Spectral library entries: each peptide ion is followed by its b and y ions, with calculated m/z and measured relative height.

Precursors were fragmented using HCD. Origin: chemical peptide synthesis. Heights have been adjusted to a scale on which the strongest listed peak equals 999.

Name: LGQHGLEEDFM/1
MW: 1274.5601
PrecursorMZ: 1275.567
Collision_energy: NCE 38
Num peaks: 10
171.113 300 b_2
297.127 90 y_2
299.171 220 b_3
436.230 290 b_4
493.252 999 b_5
606.336 270 b_6
735.378 140 b_7
864.421 30 b_8
977.403 100 y_8
979.448 90 b_9

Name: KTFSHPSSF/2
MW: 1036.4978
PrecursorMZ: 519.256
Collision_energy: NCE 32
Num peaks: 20
166.086 220 y_1
230.150 70 b_2
253.118 350 y_2
301.158 40 b_5++
340.150 90 y_3
349.685 20 b_6++
377.218 20 b_3
393.201 210 b_7++
436.717 130 b_8++
437.203 999 y_4
455.209 130 y_8++
464.250 20 b_4
574.262 100 y_5
601.309 859 b_5
661.294 160 y_6
698.362 20 b_6
785.394 90 b_7
808.362 460 y_7
872.426 50 b_8
909.410 719 y_8

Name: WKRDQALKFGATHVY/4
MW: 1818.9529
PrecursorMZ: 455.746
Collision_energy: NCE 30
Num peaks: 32
182.081 734 y_1
281.150 312 y_2
293.658 140 b_4++
357.688 16 b_5++
391.889 78 b_9+++
393.206 62 b_6++
397.695 94 y_7++
412.224 31 y_11+++
418.208 62 y_3
434.575 16 b_11+++
449.748 140 b_7++
461.743 62 y_8++
468.258 31 b_12+++
502.600 234 y_13+++
513.944 999 b_13+++
518.285 47 y_9++
519.256 78 y_4
545.298 593 y_14+++
546.967 140 b_14+++
553.803 47 y_10++
586.310 62 b_4
587.330 62 b_9++
590.293 62 y_5
617.833 47 y_11++
647.315 281 y_6
651.359 47 b_11++
701.883 343 b_12++
770.413 187 b_13++
785.405 47 b_6
794.383 125 y_7
898.489 140 b_7
922.478 16 y_8

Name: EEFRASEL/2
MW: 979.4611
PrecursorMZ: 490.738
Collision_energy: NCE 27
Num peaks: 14
132.102 999 y_1
259.092 164 b_2
261.145 91 y_2
348.177 36 y_3
419.214 18 y_4
425.190 54 b_7++
426.217 18 y_7++
562.262 54 b_4
575.315 200 y_5
633.299 36 b_5
720.331 200 b_6
722.383 726 y_6
849.374 636 b_7
851.426 91 y_7

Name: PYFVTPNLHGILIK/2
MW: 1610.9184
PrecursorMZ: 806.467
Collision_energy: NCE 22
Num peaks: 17
147.113 180 y_1
260.197 140 y_2
261.123 330 b_2
373.281 60 y_3
408.192 509 b_3
507.260 310 b_4
543.386 140 y_5
608.308 599 b_5
676.408 410 y_12++
680.445 70 y_6
733.414 160 b_13++
757.940 150 y_13++
1004.625 999 y_9
1105.673 649 y_10
1204.741 230 y_11
1239.652 50 b_11
1351.810 140 y_12

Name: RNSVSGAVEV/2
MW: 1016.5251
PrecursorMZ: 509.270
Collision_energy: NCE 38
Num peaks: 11
118.086 250 y_1
247.129 70 y_2
301.156 20 b_6++
336.675 40 b_7++
358.183 20 b_3
457.252 40 b_4
544.284 30 b_5
601.305 310 b_6
672.342 999 b_7
771.411 430 b_8
900.453 180 b_9

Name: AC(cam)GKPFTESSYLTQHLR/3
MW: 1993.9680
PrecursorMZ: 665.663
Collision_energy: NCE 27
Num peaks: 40
175.119 180 y_1
213.135 30 y_3++
232.075 190 b_2
288.203 110 y_2
289.096 80 b_3
327.688 130 y_5++
384.230 130 y_6++
417.191 50 b_4
425.262 160 y_3
446.205 80 b_8++
465.761 100 y_7++
509.277 110 y_8++
533.237 60 b_10++
552.793 130 y_9++
553.320 200 y_4
614.769 30 b_11++
617.315 50 y_10++
654.368 709 y_5
661.313 40 b_6
667.839 100 y_11++
671.311 30 b_12++
721.835 30 b_13++
741.373 80 y_12++
762.360 30 b_7
767.452 420 y_6
789.899 999 y_13++
853.947 40 y_14++
854.393 60 b_15++
882.457 450 y_15++
891.403 130 b_8
910.935 80 b_16++
930.516 180 y_7
962.473 40 y_16++
978.435 60 b_9
1017.548 170 y_8
1065.467 160 b_10
1104.580 120 y_9
1228.530 200 b_11
1233.622 40 y_10
1334.670 70 y_11

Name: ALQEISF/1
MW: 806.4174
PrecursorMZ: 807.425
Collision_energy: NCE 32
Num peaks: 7
166.086 30 y_1
185.128 260 b_2
253.118 180 y_2
313.187 699 b_3
442.230 999 b_4
555.314 70 b_5
642.346 30 b_6